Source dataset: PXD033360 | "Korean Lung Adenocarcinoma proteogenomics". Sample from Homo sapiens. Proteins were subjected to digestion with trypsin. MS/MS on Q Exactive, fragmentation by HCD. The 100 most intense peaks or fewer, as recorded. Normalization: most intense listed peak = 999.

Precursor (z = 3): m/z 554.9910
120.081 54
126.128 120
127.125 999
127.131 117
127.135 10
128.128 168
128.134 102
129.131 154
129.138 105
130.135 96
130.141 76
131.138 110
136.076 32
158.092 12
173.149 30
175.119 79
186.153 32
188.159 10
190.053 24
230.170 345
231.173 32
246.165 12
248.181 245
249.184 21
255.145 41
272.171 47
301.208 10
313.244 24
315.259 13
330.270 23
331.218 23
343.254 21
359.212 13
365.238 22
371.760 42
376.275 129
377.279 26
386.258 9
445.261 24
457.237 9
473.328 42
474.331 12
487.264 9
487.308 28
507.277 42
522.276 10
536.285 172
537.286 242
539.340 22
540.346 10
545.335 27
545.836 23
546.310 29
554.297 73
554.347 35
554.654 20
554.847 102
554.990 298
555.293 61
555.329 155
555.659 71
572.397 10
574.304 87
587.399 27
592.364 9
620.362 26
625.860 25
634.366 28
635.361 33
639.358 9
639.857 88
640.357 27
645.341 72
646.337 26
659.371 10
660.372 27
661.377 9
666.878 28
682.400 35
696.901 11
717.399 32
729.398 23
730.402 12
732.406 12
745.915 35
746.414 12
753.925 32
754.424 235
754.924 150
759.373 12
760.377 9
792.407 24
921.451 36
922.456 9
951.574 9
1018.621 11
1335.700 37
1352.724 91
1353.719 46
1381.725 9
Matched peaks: 120.081 [imm(F)], 126.128 [reporter ion], 127.125 [reporter ion], 127.131 [reporter ion], 127.135 [reporter ion], 128.128 [reporter ion], 128.134 [reporter ion], 129.131 [reporter ion], 129.138 [reporter ion], 130.135 [reporter ion], 130.141 [reporter ion], 131.138 [reporter ion], 158.092 [y(1)-17], 175.119 [y(1)], 230.170 [tag ion], 231.173 [tag ion isotope], 255.145 [y(2)-17], 272.171 [y(2)], 331.218 [b(1)], 371.760 [y(4)^2], 445.261 [b(2)], 545.335 [y(7)^2], 545.836 [y(7)^2 isotope], 546.310 [a(3)], 554.990 [prec^3], 555.329 [prec^3 isotope], 555.659 [prec^3 2nd isotope], 574.304 [b(3)], 639.857 [b(7)^2], 640.357 [b(7)^2 isotope], 645.341 [b(4)], 666.878 [y(9)^2], 792.407 [b(5)], 921.451 [b(6)], 922.456 [b(6) isotope], 1018.621 [y(6)]
Interpretation: [+229.1629]-TNEAFEK[+229.1629]LPR (almost certain)
Theoretical neutral mass: 1661.9507 Da
Intensity explained: 59%
Backbone bonds with an ion: 9 of 9
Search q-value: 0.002
Protein: Periostin (POSTN, Q15063)
Taxon: Homo sapiens
Peptide ends: one end was not made by the enzyme
Residues whose order the peaks leave open: none